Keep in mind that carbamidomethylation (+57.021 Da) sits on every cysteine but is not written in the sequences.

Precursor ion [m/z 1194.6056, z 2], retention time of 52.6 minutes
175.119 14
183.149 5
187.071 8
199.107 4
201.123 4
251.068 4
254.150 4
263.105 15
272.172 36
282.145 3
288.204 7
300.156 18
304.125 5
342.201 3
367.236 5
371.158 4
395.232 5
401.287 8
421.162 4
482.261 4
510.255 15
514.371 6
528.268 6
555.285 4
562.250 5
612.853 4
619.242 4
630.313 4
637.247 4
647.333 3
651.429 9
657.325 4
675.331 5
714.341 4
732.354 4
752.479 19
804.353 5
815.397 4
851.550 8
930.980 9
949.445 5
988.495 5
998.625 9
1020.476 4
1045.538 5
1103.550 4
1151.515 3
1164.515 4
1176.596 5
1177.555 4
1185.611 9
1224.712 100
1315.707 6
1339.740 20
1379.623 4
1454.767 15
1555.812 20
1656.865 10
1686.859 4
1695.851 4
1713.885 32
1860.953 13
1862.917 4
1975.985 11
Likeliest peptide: EGLLDFGTTDDPEFVTHLLLR - 0.99
Monoisotopic mass: 2387.2009 Da
Matched intensity: 73%
Bonds covered: 18 of 20
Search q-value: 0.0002
Protein: Uncharacterized protein (PMEA_00004179, A0AAU9WA96)
Residues whose order the peaks leave open: E1-G2, P12-E13
Peak annotations:
175.119 14 y1
183.149 5 unassigned
187.071 8 b2
199.107 4 unassigned
201.123 4 int. VT
251.068 4 unassigned
254.150 4 unassigned
263.105 15 int. DF
272.172 36 unassigned
282.145 3 b3-18
288.204 7 y2
300.156 18 b3
304.125 5 unassigned
342.201 3 int. LLD
367.236 5 unassigned
371.158 4 unassigned
395.232 5 b4-18
401.287 8 y3
421.162 4 unassigned
482.261 4 unassigned
510.255 15 b5-18
514.371 6 y4
528.268 6 b5
555.285 4 unassigned
562.250 5 unassigned
612.853 4 y10(2+)
619.242 4 unassigned
630.313 4 unassigned
637.247 4 unassigned
647.333 3 unassigned
651.429 9 y5
657.325 4 b6-18
675.331 5 b6
714.341 4 b7-18
732.354 4 b7
752.479 19 y6
804.353 5 unassigned
815.397 4 b8-18
851.550 8 y7
930.980 9 y16(2+)
949.445 5 unassigned
988.495 5 y17(2+)
998.625 9 y8
1020.476 4 unassigned
1045.538 5 unassigned
1103.550 4 unassigned
1151.515 3 unassigned
1164.515 4 b11
1176.596 5 unassigned
1177.555 4 unassigned
1185.611 9 precursor-18(2+)
1224.712 100 y10
1315.707 6 unassigned
1339.740 20 y11
1379.623 4 unassigned
1454.767 15 y12
1555.812 20 y13
1656.865 10 y14
1686.859 4 unassigned
1695.851 4 unassigned
1713.885 32 y15
1860.953 13 y16
1862.917 4 unassigned
1975.985 11 y17

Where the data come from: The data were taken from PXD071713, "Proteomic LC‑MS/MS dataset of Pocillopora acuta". Sample source (organism): Pocillopora acuta. Experimental condition: material: whole larvae (pool of 10); time: planula larva. The digest was prepared with trypsin. Measured on Q Exactive HF (HCD).